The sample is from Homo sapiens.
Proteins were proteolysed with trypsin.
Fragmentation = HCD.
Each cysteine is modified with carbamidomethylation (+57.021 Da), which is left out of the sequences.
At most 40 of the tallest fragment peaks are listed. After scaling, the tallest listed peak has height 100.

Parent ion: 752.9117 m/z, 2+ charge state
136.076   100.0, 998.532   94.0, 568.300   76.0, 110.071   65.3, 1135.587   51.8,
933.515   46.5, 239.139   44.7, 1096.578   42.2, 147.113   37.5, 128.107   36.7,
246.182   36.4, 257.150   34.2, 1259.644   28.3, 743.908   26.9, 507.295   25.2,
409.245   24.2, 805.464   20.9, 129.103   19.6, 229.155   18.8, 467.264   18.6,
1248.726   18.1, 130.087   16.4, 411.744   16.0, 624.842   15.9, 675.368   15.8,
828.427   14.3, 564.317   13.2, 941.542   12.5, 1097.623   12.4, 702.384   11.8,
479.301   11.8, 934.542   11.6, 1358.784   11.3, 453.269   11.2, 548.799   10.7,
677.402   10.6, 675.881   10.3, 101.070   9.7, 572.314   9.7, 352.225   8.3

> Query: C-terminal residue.
Lysine, symbol K.

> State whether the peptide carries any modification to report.
Yes, report acetylation on the N-terminus.

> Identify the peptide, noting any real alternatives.
* [+42.0106]-LTLHGLQQYYVK: secure

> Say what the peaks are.
101.07 [Imm-Q] | 110.07 [Imm-H] | 128.11 [a1] | 129.10 [y1-18] | 130.09 [y1-17] | 136.08 [Imm-Y] | 147.11 [y1] | 229.16 [a2] | 239.14 [b2-18] | 246.18 [y2] | 257.15 [b2] | 352.23 [b3-18] | 409.25 [y3] | 467.26 [b8(2+)] | 479.30 [a4] | 507.30 [b4] | 548.80 [b9(2+)] | 564.32 [b5] | 568.30 [y9(2+)] | 572.31 [y4] | 624.84 [y10(2+)] | 675.37 [y11(2+)] | 677.40 [b6] | 743.91 [precursor-18(2+)] | 805.46 [b7] | 828.43 [y6] | 933.52 [b8] | 998.53 [y8] | 1096.58 [b9] | 1135.59 [y9] | 1259.64 [b10]

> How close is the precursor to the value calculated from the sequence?
The theoretical value, m/z 752.9116, yields a relative error of +0.2 ppm.

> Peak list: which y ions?
y1, y2, y3, y4, y6, y8, y9, y10 and y11.

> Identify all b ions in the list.
b2, b4, b5, b6, b7, b8, b9 and b10.